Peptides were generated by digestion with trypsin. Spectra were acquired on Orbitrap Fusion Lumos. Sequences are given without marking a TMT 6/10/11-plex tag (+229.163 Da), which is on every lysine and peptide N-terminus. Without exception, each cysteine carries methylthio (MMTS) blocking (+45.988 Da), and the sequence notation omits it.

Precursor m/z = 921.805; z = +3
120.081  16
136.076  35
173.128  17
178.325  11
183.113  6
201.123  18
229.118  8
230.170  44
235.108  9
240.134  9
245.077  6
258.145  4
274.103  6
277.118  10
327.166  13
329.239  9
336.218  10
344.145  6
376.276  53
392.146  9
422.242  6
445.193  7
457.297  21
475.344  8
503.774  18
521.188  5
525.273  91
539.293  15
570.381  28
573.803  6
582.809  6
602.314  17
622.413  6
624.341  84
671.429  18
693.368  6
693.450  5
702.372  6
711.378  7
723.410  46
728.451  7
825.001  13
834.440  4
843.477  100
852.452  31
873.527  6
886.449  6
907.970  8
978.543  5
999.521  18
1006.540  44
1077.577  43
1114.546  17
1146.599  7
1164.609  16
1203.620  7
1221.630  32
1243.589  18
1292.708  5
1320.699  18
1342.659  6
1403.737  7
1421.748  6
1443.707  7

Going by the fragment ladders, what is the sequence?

Precursor at m/z 921.805 and 3+, hence neutral mass 2762.393 Da.

Reading from the C-terminal end, the y series starts at water plus a proton (19.018):
y1 376.276: +357.258 = K(+229.16)
y2 525.273: +148.997 = C(+45.99)
y3 624.341: +99.068 = V
y4 723.410: +99.069 = V
y5 852.452: +129.042 = E
y6 999.521: +147.069 = F
y7 1114.546: +115.025 = D
y8 1243.589: +129.043 = E
y9 1342.659: +99.070 = V
y10 1443.707: +101.048 = T
From the last y ion to the whole peptide (MH+): 1319.69 = residues left unassigned

b ladder from the N-terminus, baseline proton = 1.007:
b1 329.239: +328.232 = V with the terminal +229.16
b2 457.297: +128.058 = Q
b3 570.381: +113.084 = L/I
b4 671.429: +101.048 = T
b5 728.451: +57.022 = G
b6 843.477: +115.026 = D
b7 1006.540: +163.063 = Y
b8 1077.577: +71.037 = A
b9 1164.609: +87.032 = S
b10 1221.630: +57.021 = G
b11 1320.699: +99.069 = V
b12 1421.748: +101.049 = T

VQITGDYASGVTVEDFEVVCK, calculated mass 2762.391 Da, is the peptide that was matched. The masses do not tell L from I, so that choice is not read from the ladders.

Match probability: 0.99
Matched peaks:
376.276,y1
525.273,y2
624.341,y3
723.410,y4
852.452,y5
999.521,y6
1114.546,y7
1243.589,y8
1342.659,y9
1443.707,y10
329.239,b1
457.297,b2
570.381,b3
671.429,b4
728.451,b5
843.477,b6
1006.540,b7
1077.577,b8
1164.609,b9
1221.630,b10
1320.699,b11
1421.748,b12
834.440,y5-H2O
1146.599,b9-H2O
1203.620,b10-H2O
1403.737,b12-H2O
978.543,a7
1292.708,a11
173.128,int VT-CO
183.113,int VT-H2O
201.123,int VT
229.118,int VE
235.108,int YA
240.134,int GVT-H2O
245.077,int ED
258.145,int GVT
274.103,int TGD
277.118,int FE
344.145,int VED
392.146,int EDF
445.193,int TVED
521.188,int EDFE
120.081,imm(F)
136.076,imm(Y)
230.170,whole tag